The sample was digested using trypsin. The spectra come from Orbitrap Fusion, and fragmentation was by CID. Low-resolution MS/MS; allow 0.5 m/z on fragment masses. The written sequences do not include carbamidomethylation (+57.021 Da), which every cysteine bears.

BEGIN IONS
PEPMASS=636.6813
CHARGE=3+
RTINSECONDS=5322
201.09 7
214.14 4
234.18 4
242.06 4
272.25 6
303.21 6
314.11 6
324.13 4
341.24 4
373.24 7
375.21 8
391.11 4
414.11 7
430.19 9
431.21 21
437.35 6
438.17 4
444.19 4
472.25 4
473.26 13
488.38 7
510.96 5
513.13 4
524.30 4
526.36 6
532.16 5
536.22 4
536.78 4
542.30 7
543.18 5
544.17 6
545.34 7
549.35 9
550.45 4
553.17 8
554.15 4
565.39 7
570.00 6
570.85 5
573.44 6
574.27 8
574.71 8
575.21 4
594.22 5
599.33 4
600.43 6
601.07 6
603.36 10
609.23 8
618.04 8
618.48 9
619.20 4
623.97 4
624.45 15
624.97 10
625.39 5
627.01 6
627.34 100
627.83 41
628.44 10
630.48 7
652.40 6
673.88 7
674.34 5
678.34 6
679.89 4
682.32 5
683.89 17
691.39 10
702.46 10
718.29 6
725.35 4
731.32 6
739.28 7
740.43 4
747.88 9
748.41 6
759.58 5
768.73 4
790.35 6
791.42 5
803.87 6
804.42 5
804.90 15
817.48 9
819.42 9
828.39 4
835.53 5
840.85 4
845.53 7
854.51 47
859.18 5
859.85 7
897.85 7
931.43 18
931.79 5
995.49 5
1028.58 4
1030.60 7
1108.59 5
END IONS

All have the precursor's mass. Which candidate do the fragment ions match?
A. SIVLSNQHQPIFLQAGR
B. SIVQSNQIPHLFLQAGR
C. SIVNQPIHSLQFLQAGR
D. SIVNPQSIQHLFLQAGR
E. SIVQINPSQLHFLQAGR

It is C, SIVNQPIHSLQFLQAGR. b and y ions matched to peaks: 14 for A, 14 for B, 18 for C, 16 for D and 15 for E.

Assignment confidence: 98%
Assigned peaks:
y3 303.21
y4 431.21
y6 691.39
y7 819.42
y12++ 683.89
y13++ 747.88
y14++ 804.90
y15++ 854.51
b2 201.09
b5 542.30
b11++ 609.23